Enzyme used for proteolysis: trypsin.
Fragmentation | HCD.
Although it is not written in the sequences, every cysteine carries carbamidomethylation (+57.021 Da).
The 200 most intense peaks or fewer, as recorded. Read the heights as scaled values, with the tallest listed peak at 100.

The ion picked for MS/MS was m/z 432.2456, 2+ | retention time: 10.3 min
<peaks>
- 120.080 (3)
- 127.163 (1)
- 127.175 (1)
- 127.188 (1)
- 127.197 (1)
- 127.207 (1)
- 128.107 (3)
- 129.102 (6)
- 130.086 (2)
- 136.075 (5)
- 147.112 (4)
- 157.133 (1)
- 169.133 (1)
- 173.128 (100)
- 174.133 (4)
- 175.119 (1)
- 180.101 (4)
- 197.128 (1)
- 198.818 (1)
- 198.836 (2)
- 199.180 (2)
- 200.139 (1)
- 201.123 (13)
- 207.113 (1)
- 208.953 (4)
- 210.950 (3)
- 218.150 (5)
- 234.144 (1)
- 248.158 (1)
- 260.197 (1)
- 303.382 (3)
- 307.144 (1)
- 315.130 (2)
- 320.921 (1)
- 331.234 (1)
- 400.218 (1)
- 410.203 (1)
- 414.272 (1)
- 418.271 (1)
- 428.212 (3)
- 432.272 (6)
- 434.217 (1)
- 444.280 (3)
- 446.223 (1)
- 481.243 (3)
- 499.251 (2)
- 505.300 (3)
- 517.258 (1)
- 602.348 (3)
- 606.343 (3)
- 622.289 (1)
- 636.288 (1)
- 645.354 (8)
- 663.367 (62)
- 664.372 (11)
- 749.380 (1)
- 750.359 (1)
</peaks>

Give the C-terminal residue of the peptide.
Lysine, K.

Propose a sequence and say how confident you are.
SIGTSSLAK 0.99

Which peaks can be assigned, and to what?
147.11 y1; 218.15 y2; 331.23 y3; 418.27 y4; 505.30 y5; 606.34 y6; 663.37 y7; 201.12 b2; 446.22 b5; 129.10 y1-H2O; 130.09 y1-NH3; 200.14 y2-H2O; 645.35 y7-H2O; 428.21 b5-H2O; 173.13 a2; 174.13 a2 13C; 664.37 y7 13C

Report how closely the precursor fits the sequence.
The error is +0.8 ppm relative to the theoretical m/z of 432.2453.